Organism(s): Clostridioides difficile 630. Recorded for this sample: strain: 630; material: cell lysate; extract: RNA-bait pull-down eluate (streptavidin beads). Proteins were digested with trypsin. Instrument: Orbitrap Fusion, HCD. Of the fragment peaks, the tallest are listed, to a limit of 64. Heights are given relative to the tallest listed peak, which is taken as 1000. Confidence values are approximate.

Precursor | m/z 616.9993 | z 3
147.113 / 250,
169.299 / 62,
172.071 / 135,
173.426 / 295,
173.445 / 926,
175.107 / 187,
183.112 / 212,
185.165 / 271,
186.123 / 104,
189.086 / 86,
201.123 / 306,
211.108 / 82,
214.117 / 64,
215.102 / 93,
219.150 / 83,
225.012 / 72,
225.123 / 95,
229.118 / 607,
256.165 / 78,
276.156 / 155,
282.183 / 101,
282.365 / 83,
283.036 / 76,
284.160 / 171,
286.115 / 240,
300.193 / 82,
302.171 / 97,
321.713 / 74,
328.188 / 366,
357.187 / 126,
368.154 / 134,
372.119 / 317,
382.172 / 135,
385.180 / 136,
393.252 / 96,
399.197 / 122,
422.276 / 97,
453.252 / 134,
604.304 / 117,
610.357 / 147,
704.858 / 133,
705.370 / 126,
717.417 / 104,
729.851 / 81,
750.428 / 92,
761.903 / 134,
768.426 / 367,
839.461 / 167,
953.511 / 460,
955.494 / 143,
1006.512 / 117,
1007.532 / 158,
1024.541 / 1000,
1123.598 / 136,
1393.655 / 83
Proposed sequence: LDVIGNNVANAGTTSFKK
Probability correct: 0.99
Elemental formula: C80H133N23O27 | Precursor mass error: +1.1 ppm | From protein: Flagellar hook protein FlgE (flgE, Q18CZ4) | Residues: 19-36 | Neutral mass: 1847.976 Da | Residues the ladder does not order: L1-D2, G5-N7, G12-T13, T14-S15, F16-K17
Identified fragments:
* 147.11 = y1
* 172.07 = int. GN
* 186.12 = int. NV-28
* 189.09 = int. TS
* 201.12 = a2
* 211.11 = b2-18
* 214.12 = int. NV
* 215.10 = int. DV
* 229.12 = b2
* 286.12 = int. GNN
* 300.19 = a3
* 328.19 = b3
* 385.18 = int. GNNV
* 399.20 = int. IGNN
* 422.28 = y3
* 610.36 = y5
* 704.86 = y14^2+
* 768.43 = y7
* 839.46 = y8
* 953.51 = y9
* 1024.54 = y10
* 1123.60 = y11